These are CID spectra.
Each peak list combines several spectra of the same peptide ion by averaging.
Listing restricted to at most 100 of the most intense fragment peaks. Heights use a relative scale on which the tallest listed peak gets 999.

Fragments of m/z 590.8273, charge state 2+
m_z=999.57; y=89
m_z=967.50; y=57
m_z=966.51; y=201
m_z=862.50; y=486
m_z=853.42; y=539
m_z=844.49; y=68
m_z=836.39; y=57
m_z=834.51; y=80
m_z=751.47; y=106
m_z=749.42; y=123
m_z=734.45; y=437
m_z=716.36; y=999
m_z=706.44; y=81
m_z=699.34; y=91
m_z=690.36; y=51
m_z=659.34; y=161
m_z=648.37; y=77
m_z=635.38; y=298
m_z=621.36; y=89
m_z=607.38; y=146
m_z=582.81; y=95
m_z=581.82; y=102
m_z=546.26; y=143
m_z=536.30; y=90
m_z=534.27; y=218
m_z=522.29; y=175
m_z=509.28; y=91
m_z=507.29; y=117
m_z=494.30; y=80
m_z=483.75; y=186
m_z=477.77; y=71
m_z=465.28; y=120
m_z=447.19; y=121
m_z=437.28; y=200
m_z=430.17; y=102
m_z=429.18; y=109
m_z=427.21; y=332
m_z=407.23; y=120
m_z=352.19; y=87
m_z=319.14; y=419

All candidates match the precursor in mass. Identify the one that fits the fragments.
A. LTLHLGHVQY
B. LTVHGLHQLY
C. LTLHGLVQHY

Candidate C.

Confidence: 99%
Interpreted peaks:
| m/z | ion |
|---|---|
| 319.14 | y2 |
| 352.19 | int TLH |
| 407.23 | int HGLV |
| 427.21 | y7++ |
| 429.18 | y3-H2O |
| 430.17 | y3-NH3 |
| 437.28 | a4 |
| 447.19 | y3 |
| 465.28 | b4 |
| 483.75 | y8++ |
| 494.30 | a5 |
| 522.29 | b5 |
| 534.27 | y9++ |
| 546.26 | y4 |
| 581.82 | p-H2O++ |
| 607.38 | a6 |
| 635.38 | b6 |
| 659.34 | y5 |
| 699.34 | y6-NH3 |
| 706.44 | a7 |
| 716.36 | y6 |
| 734.45 | b7 |
| 834.51 | a8 |
| 836.39 | y7-NH3 |
| 844.49 | b8-H2O |
| 853.42 | y7 |
| 862.50 | b8 |
| 966.51 | y8 |
| 967.50 | y8 isotope |
| 999.57 | b9 |